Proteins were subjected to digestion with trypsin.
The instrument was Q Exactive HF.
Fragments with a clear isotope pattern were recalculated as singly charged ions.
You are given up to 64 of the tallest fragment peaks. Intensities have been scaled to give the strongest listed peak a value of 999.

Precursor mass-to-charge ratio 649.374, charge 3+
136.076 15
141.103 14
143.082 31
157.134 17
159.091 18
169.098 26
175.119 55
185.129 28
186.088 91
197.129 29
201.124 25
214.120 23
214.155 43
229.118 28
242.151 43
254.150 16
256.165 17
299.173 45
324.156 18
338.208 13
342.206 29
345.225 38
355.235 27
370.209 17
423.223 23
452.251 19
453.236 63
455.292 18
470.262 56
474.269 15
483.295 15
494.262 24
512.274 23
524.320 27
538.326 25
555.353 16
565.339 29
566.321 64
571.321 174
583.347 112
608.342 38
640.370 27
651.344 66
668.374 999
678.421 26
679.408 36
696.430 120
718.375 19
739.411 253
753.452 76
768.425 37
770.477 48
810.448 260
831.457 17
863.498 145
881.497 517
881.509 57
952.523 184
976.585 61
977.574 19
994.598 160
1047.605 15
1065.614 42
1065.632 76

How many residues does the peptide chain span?
19 residues in total.

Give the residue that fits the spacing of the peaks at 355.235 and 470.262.
Observed 115.027, residue mass 115.027, matched to aspartate (D).

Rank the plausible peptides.
QLIDILGQLAAAAPPEVAR - confident, 99%

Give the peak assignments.
y6 (668.374), y8 (810.448), y7 (739.411), y10 (952.523), y5 (571.321), b9 (994.598), b8-H2O (863.498), b6 (696.430), b5 (583.347), GQ internal (186.088), b10 (1065.632), b7 (753.452), y6-NH3 (651.344), b5-NH3 (566.321), b4-NH3 (453.236), b9-H2O (976.585), b8 (881.509), b4 (470.262), y1 (175.119), LGQ internal (299.173), a2 (214.155), b2 (242.151), y11 (1065.614), y3 (345.225), b6-NH3 (679.408), AA internal (143.082), LID internal (342.206), b5-H2O (565.339), LA internal (185.129), ID internal (229.118), b3 (355.235), b6-H2O (678.421), AP internal (169.098), ID-CO internal (201.124), PPEVA internal (494.262), PPEV internal (423.223), AAA internal (214.120), b9-NH3 (977.574), b4-H2O (452.251), PPE internal (324.156), LAA internal (256.165), y7++ (370.209), LA-CO internal (157.134), a5 (555.353), y4 (474.269), AP-CO internal (141.103), b3-NH3 (338.208)

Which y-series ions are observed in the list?
y1, y3, y4, y5, y6, y7, y8, y10 and y11.

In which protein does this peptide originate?
Ski2-like helicase (SRIMR7_33485, A0ABY3ZA98), residues 901 to 919.

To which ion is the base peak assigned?
It is y6 at m/z 668.374: the last 6 residues (PPEVAR), charge 1+.

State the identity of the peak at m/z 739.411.
m/z 739.411 is y7: the last 7 residues (APPEVAR), charge 1+.